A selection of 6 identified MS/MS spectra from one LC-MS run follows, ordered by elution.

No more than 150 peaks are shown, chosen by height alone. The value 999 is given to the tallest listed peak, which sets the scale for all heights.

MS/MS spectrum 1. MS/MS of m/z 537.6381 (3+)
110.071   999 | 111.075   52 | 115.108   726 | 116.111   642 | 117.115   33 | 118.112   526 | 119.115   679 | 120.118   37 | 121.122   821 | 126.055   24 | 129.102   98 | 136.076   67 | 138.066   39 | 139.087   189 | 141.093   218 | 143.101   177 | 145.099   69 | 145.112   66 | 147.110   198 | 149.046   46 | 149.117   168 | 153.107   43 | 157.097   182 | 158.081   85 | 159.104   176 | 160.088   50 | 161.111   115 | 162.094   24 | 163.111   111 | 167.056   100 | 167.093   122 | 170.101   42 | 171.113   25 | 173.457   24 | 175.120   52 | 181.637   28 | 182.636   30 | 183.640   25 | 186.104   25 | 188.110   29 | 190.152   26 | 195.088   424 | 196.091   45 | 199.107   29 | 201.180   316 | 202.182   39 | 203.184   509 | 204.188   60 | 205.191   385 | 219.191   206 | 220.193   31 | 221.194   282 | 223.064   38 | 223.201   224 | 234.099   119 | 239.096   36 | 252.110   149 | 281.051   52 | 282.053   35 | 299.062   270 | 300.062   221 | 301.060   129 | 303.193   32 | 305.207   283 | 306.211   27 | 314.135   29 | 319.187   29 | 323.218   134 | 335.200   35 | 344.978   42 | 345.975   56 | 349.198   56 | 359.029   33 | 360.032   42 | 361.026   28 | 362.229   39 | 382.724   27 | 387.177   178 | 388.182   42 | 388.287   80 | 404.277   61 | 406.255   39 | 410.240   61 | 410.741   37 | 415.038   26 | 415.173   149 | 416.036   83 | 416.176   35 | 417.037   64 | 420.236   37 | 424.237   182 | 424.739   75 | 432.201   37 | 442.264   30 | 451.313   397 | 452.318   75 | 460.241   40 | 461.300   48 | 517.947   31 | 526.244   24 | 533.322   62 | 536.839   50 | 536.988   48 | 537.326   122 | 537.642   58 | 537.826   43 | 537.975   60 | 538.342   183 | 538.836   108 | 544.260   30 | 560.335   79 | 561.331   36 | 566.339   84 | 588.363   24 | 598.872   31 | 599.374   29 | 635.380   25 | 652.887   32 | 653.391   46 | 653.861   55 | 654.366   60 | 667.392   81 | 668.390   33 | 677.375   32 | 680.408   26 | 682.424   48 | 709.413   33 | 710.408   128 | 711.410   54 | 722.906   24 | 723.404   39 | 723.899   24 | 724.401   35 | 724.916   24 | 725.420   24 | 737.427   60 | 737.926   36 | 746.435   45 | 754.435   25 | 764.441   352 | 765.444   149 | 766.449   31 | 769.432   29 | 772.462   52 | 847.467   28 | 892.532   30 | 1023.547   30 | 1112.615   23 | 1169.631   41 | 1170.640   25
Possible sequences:
  HGGYK(itraq8)PTDK(itraq8) (confidence 99%)
Intensity explained: 49%
Ions assigned: 451.313: y1, 566.339: y2, 667.392: y3, 764.441: y4, 382.724: y4²⁺, 598.872: y5²⁺, 680.408: y6²⁺, 737.427: y8²⁺, 195.088: b2, 252.110: b3, 415.173: b4, 847.467: b5, 424.237: b5²⁺, 746.435: y4-H2O, 234.099: b3-H2O, 167.093: a2, 387.177: a4, 537.642: precursor³⁺, 314.135: internal PTD, 653.391: internal GYK(itraq8), 710.408: internal GGYK(itraq8), 110.071: imm H, 136.076: imm Y, 115.108: tag reporter, 116.111: tag reporter, 117.115: tag reporter, 118.112: tag reporter, 119.115: tag reporter, 120.118: tag reporter, 121.122: tag reporter, 111.075: imm H+i, 196.091: b2+i, 388.182: a4+i, 416.176: b4+i, 424.739: b5²⁺+i, 452.318: y1+i, 537.975: precursor³⁺+i, 599.374: y5²⁺+i, 668.390: y3+i, 711.410: internal GGYK(itraq8)+i, 737.926: y8²⁺+i, 765.444: y4+i, 766.449: y4+2i

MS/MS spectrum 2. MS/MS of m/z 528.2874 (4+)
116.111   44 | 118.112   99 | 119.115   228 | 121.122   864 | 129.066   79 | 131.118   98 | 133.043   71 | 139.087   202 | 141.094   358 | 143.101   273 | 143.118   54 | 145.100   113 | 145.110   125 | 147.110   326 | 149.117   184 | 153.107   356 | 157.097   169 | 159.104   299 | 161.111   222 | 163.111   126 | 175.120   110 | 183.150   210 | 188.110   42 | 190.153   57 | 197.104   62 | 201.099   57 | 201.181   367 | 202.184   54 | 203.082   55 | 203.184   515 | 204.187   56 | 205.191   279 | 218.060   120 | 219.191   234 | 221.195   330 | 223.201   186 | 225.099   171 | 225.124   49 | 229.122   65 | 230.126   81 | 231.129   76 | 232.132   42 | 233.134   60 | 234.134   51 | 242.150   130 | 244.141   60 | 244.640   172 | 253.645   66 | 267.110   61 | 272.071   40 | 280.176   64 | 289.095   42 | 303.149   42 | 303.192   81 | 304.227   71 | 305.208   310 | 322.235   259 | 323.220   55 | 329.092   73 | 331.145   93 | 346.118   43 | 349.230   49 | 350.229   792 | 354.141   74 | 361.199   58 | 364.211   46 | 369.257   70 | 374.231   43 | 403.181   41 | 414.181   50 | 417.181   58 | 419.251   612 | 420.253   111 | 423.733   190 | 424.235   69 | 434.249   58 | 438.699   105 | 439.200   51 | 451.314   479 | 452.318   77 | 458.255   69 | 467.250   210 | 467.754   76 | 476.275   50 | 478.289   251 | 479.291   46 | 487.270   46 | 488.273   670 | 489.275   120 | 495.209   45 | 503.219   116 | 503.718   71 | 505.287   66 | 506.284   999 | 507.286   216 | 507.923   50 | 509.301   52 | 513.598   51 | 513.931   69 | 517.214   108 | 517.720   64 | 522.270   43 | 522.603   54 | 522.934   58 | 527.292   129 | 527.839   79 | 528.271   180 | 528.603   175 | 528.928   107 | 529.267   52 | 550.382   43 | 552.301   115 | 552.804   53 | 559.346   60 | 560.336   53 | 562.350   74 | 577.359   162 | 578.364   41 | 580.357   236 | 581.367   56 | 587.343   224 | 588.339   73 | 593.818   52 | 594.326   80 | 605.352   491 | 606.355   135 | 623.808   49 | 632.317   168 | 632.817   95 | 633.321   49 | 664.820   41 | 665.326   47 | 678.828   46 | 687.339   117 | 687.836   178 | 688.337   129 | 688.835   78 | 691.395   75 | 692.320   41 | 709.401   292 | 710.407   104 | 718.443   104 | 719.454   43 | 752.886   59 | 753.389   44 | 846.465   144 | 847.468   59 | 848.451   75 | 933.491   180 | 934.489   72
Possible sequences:
  (itraq8)-NSVLQC(cam)GISHEEK(itraq8) picked at isotope +1 (confidence 99%)
Intensity explained: 44%
Ions assigned: 451.314: y1, 580.357: y2, 709.401: y3, 846.465: y4, 423.733: y4²⁺, 933.491: y5, 467.250: y5²⁺, 552.301: y7²⁺, 632.317: y8²⁺, 752.886: y10²⁺, 419.251: b1, 506.284: b2, 605.352: b3, 718.443: b4, 562.350: y2-H2O, 691.395: y3-H2O, 623.808: y8-NH3²⁺, 687.339: y9-H2O²⁺, 687.836: y9-NH3²⁺, 488.273: b2-H2O, 587.343: b3-H2O, 478.289: a2, 577.359: a3, 331.145: internal C(cam)GI, 346.118: internal QC(cam)G, 354.141: internal SHE, 133.043: imm C(cam), 116.111: tag reporter, 118.112: tag reporter, 119.115: tag reporter, 121.122: tag reporter, 420.253: b1+i, 424.235: y4²⁺+i, 452.318: y1+i, 467.754: y5²⁺+i, 479.291: a2+i, 489.275: b2-H2O+i, 507.286: b2+i, 552.804: y7²⁺+i, 578.364: a3+i, 606.355: b3+i, 632.817: y8²⁺+i, 633.321: y8²⁺+2i, 688.337: y9-NH3²⁺+i, 688.835: y9-NH3²⁺+2i, 710.407: y3+i, 753.389: y10²⁺+i, 847.468: y4+i, 934.489: y5+i

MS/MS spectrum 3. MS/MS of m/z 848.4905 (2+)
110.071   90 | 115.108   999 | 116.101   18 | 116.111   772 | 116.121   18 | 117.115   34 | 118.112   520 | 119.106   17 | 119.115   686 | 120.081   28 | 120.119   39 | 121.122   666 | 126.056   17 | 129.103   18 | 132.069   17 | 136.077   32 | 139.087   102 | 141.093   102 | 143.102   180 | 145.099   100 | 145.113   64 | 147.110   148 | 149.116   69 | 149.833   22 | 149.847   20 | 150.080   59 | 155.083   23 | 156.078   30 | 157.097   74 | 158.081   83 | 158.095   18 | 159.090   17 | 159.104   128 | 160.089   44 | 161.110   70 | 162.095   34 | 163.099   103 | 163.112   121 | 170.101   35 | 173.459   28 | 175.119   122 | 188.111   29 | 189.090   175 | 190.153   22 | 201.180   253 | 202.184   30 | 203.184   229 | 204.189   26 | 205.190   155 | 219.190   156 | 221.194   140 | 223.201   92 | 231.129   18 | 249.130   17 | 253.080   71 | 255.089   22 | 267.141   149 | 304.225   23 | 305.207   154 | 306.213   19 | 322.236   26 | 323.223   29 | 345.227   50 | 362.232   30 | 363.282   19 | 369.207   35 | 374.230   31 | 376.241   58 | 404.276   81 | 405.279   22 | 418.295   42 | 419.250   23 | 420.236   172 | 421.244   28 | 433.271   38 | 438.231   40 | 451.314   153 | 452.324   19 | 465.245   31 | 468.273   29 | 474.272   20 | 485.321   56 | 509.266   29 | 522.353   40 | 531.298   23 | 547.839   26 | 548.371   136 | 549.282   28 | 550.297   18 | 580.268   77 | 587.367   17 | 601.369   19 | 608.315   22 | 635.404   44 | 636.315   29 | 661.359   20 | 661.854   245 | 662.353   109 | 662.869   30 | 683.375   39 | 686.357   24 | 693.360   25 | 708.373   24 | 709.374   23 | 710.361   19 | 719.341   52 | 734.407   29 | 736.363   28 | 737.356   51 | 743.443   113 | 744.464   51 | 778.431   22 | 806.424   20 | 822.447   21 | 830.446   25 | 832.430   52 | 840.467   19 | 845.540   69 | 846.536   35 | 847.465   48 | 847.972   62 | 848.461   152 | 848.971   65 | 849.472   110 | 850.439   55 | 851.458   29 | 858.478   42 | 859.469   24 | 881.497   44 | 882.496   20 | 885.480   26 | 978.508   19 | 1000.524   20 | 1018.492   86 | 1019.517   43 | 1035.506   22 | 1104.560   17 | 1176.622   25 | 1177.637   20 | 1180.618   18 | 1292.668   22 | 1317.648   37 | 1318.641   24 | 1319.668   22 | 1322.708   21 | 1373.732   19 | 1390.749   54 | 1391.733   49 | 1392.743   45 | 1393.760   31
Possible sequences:
  (itraq8)-DESTIPLSPK(itraq8) picked at isotope +1 (confidence 90%)
Intensity explained: 41%
Ions assigned: 451.314: y1, 548.371: y2, 635.404: y3, 845.540: y5, 420.236: b1, 549.282: b2, 636.315: b3, 737.356: b4, 850.439: b5, 719.341: b4-H2O, 832.430: b5-H2O, 608.315: a3, 822.447: a5, 115.108: tag reporter, 116.101: tag reporter, 116.111: tag reporter, 116.121: tag reporter, 117.115: tag reporter, 118.112: tag reporter, 119.106: tag reporter, 119.115: tag reporter, 120.119: tag reporter, 121.122: tag reporter, 846.536: y5+i

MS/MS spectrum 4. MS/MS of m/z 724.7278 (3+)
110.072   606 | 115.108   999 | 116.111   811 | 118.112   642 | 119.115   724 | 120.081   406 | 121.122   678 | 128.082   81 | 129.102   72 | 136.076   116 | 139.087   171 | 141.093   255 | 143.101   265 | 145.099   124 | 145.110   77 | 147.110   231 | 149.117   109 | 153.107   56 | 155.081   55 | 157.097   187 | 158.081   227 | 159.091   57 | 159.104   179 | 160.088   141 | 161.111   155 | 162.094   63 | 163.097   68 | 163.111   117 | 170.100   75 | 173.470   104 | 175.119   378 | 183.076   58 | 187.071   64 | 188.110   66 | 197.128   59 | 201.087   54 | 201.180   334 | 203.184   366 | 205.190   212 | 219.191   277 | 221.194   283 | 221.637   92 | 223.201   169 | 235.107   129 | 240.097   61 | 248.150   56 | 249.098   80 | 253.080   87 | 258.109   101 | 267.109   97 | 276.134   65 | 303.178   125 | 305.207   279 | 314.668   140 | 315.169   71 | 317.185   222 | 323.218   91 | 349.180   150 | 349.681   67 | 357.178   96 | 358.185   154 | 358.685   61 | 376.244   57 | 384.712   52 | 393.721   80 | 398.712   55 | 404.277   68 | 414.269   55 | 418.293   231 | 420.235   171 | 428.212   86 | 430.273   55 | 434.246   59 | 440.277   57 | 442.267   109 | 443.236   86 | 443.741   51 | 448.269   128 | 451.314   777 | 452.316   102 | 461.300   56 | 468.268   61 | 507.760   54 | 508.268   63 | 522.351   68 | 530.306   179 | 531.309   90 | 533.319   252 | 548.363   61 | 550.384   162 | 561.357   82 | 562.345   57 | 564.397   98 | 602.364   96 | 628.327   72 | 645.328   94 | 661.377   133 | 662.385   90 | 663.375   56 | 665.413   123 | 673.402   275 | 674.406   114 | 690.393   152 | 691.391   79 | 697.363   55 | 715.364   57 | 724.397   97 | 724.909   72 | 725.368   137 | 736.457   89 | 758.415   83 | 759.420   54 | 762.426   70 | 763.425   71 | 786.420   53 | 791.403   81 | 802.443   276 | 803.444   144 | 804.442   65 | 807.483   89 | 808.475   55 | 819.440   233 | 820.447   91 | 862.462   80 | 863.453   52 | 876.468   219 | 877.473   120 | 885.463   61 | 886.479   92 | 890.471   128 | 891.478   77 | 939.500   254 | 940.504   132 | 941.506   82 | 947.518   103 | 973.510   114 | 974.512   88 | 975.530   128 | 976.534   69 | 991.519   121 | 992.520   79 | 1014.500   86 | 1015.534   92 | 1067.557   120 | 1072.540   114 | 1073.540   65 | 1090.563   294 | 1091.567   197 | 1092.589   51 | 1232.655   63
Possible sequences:
  (itraq8)-LDQTGGVDFQAAN(deam)VK(itraq8) (confidence 99%)
Intensity explained: 34%
Ions assigned: 451.314: y1, 550.384: y2, 665.413: y3, 807.483: y5, 468.268: y6²⁺, 418.293: b1, 533.319: b2, 661.377: b3, 762.426: b4, 819.440: b5, 876.468: b6, 975.530: b7, 1090.563: b8, 697.363: y11-NH3²⁺, 1072.540: b8-H2O, 258.109: internal AAN(deam), 115.108: tag reporter, 116.111: tag reporter, 118.112: tag reporter, 119.115: tag reporter, 121.122: tag reporter, 452.316: y1+i, 662.385: b3+i, 820.447: b5+i, 877.473: b6+i, 976.534: b7+i, 1073.540: b8-H2O+i, 1091.567: b8+i

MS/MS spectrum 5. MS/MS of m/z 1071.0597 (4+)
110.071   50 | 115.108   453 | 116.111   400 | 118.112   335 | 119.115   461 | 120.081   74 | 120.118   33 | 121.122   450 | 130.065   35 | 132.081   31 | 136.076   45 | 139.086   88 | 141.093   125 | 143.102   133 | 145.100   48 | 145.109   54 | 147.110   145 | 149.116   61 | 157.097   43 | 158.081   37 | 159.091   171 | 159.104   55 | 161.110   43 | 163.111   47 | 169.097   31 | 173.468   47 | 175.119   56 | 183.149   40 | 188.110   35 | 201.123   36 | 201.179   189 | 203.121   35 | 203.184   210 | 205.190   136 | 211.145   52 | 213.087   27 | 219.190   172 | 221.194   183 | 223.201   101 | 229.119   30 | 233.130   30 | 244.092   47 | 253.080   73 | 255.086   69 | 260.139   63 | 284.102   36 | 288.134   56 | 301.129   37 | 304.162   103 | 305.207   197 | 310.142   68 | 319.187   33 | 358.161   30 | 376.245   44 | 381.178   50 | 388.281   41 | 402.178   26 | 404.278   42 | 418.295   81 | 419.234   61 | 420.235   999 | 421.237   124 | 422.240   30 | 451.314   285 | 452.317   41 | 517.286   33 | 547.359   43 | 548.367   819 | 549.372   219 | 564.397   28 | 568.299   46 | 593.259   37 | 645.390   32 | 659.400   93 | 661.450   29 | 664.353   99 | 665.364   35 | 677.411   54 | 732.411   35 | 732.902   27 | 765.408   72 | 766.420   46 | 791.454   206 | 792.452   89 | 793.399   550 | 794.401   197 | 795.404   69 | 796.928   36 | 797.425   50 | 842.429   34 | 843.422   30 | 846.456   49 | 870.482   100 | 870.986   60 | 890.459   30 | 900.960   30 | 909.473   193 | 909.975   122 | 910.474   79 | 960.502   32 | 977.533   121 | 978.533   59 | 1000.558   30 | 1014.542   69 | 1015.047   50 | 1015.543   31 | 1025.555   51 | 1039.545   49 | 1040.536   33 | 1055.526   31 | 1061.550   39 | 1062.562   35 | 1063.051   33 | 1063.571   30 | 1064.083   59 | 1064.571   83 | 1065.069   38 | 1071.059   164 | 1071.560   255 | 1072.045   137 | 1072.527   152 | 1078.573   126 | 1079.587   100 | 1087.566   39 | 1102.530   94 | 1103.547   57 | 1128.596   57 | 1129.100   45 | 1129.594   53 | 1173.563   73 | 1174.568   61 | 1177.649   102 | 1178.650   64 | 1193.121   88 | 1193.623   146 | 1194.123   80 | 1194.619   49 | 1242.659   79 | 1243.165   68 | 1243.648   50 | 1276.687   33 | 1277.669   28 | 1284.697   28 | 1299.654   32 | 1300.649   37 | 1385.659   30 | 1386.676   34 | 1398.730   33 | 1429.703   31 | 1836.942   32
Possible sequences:
  (itraq8)-DPFEPPDAPDK(itraq8)PIVEEVTSNSMVVTWNEPK(itraq8) picked at isotope +1 (confidence 90%)
  (itraq8)-DPFEPPDAPDK(itraq8)PIVEEVTSN(deam)SMVVTWNEPK(itraq8) (confidence 5%)
Either deamidation, or the instrument picked a heavier isotope.
Intensity explained: 62%
Ions assigned for the leading candidate: 451.314: y1, 548.367: y2, 677.411: y3, 791.454: y4, 977.533: y5, 1078.573: y6, 1177.649: y7, 420.235: b1, 517.286: b2, 664.353: b3, 793.399: b4, 890.459: b5, 1102.530: b7, 1173.563: b8, 1385.659: b10, 909.473: b11²⁺, 1014.542: b13²⁺, 1064.083: b14²⁺, 1128.596: b15²⁺, 1193.121: b16²⁺, 1242.659: b17²⁺, 659.400: y3-H2O, 960.502: y5-NH3, 1061.550: y6-NH3, 900.960: b11-NH3²⁺, 765.408: a4, 169.097: internal AP, 183.149: internal PI-CO, 201.123: internal VT, 211.145: internal PI, 213.087: internal PD, 229.119: internal VE, 244.092: internal NE, 260.139: internal TW-CO, 288.134: internal TW, 301.129: internal WN, 358.161: internal VEE, 381.178: internal PPDA, 402.178: internal TWN, 159.091: imm W, 115.108: tag reporter, 116.111: tag reporter, 118.112: tag reporter, 119.115: tag reporter, 120.118: tag reporter, 121.122: tag reporter, 421.237: b1+i, 422.240: b1+2i, 452.317: y1+i, 549.372: y2+i, 792.452: y4+i, 794.401: b4+i, 795.404: b4+2i, 909.975: b11²⁺+i, 910.474: b11²⁺+2i, 978.533: y5+i, 1015.047: b13²⁺+i, 1015.543: b13²⁺+2i, 1062.562: y6-NH3+i, 1063.571: y6-NH3+2i, 1129.100: b15²⁺+i, 1129.594: b15²⁺+2i, 1174.568: b8+i, 1178.650: y7+i, 1193.623: b16²⁺+i, 1194.123: b16²⁺+2i, 1194.619: b16²⁺+3i, 1243.165: b17²⁺+i

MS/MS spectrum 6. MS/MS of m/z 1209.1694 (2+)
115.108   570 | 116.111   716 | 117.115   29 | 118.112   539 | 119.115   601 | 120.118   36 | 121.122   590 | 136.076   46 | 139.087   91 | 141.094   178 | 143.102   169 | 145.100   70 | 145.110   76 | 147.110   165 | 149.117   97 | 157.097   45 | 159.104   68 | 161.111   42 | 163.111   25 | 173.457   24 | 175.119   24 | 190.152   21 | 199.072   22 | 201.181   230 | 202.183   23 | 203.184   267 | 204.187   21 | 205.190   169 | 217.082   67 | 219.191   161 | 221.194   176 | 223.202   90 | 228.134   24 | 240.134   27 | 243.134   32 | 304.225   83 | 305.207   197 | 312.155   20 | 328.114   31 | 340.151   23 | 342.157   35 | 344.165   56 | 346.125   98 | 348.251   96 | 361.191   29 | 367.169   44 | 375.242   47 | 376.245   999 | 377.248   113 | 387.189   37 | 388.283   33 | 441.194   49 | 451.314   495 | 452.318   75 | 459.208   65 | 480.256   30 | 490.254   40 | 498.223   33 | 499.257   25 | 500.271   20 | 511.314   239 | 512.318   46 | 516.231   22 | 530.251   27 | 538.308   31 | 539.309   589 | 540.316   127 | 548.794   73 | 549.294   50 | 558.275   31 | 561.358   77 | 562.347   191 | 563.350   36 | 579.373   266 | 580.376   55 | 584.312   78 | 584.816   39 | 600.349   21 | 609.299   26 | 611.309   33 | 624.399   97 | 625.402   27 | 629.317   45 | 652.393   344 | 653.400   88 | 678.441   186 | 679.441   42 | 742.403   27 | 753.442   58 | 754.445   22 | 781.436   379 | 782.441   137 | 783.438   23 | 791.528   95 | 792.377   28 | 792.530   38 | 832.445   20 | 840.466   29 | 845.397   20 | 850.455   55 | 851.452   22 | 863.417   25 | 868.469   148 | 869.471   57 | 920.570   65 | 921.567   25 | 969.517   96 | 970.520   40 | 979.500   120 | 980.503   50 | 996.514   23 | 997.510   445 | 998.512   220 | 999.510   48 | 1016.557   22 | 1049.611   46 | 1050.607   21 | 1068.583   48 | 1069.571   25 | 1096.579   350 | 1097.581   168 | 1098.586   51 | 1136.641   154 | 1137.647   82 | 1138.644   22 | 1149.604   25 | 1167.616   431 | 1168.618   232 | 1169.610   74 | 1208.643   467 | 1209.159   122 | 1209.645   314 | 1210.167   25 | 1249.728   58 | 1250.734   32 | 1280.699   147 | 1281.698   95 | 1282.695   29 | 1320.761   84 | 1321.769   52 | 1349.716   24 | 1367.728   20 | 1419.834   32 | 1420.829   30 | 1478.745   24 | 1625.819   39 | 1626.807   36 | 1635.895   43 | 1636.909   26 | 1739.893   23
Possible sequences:
  (itraq8)-AYLESEVAISEELVQK(itraq8) picked at isotope +1 (confidence 99%)
Intensity explained: 71%
Ions assigned: 451.314: y1, 579.373: y2, 678.441: y3, 791.528: y4, 920.570: y5, 1049.611: y6, 1136.641: y7, 1249.728: y8, 1320.761: y9, 1419.834: y10, 1635.895: y12, 376.245: b1, 539.309: b2, 652.393: b3, 781.436: b4, 868.469: b5, 997.510: b6, 1096.579: b7, 1167.616: b8, 1280.699: b9, 1367.728: b10, 1625.819: b12, 562.347: y2-NH3, 850.455: b5-H2O, 979.500: b6-H2O, 1149.604: b8-H2O, 1349.716: b10-H2O, 348.251: a1, 511.314: a2, 624.399: a3, 753.442: a4, 969.517: a6, 1068.583: a7, 199.072: internal ES-H2O, 217.082: internal ES, 228.134: internal VQ, 243.134: internal LE, 328.114: internal ESE-H2O, 346.125: internal ESE, 459.208: internal LESE, 136.076: imm Y, 115.108: tag reporter, 116.111: tag reporter, 117.115: tag reporter, 118.112: tag reporter, 119.115: tag reporter, 120.118: tag reporter, 121.122: tag reporter, 377.248: b1+i, 452.318: y1+i, 512.318: a2+i, 540.316: b2+i, 563.350: y2-NH3+i, 580.376: y2+i, 625.402: a3+i, 653.400: b3+i, 679.441: y3+i, 754.445: a4+i, 782.441: b4+i, 783.438: b4+2i, 792.530: y4+i, 851.452: b5-H2O+i, 869.471: b5+i, 921.567: y5+i, 970.520: a6+i, 980.503: b6-H2O+i, 998.512: b6+i, 999.510: b6+2i, 1050.607: y6+i, 1097.581: b7+i, 1098.586: b7+2i, 1137.647: y7+i, 1138.644: y7+2i, 1168.618: b8+i, 1250.734: y8+i, 1281.698: b9+i, 1282.695: b9+2i, 1321.769: y9+i, 1420.829: y10+i, 1636.909: y12+i

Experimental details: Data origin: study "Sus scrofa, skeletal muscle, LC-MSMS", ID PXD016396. The material is from Sus scrofa domesticus. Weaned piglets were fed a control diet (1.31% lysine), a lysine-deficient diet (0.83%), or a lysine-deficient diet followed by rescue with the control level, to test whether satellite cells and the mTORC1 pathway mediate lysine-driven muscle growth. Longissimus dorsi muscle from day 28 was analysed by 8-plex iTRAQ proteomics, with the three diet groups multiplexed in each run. Experimental condition: run type: fraction series; strain: Duroc x Landrace x Large White crossbred; material: longissimus dorsi skeletal muscle; multiplexed diets: control (1.31% lysine), lysine deficiency (0.83% lysine), lysine rescue, pooled reference; fraction: 10. Protein cleavage by trypsin. Peptides were fragmented with HCD and the spectra were recorded on Orbitrap Fusion.